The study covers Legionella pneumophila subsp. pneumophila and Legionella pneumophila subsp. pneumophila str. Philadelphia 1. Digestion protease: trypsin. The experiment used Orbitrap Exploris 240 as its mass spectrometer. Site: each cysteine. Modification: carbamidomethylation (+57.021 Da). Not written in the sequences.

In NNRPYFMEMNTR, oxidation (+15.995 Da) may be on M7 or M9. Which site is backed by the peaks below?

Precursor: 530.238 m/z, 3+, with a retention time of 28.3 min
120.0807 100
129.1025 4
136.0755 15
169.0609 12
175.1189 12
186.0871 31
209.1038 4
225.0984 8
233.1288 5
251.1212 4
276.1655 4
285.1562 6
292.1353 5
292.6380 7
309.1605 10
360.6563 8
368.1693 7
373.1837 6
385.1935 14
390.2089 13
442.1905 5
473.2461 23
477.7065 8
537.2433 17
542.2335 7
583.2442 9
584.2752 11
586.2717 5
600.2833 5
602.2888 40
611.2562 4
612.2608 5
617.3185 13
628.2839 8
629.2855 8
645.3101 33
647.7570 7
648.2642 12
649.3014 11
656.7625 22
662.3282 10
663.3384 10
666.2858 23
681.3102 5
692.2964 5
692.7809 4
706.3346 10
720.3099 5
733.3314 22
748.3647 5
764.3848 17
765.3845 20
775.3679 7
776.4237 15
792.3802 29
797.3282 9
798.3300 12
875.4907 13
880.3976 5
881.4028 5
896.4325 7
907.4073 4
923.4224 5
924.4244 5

M9 is the modified position, so the peptide reads NNRPYFMEM[+15.9949]NTR. M9 fits y4 at 537.2433, y5 at 666.2858 and b7 at 923.4224; the alternative, M7, fails to.

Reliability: almost certain
Fragment assignments: F immonium = 120.0807, Y immonium = 136.0755, y1 = 175.1189, y2 = 276.1655, b3-NH3 = 368.1693, y3-NH3 = 373.1837, b3 = 385.1935, y3 = 390.2089, y4-CH4SO = 473.2461, y4 = 537.2433, y5-CH4SO = 602.2888, a5 = 617.3185, b5-NH3 = 628.2839, b5 = 645.3101, y5 = 666.2858, y6-CH4SO = 733.3314, a6 = 764.3848, b6 = 792.3802, y6 = 797.3282, y7-CH4SO = 880.3976, y7-CH4SO iso1 = 881.4028, b7 = 923.4224, b7 iso1 = 924.4244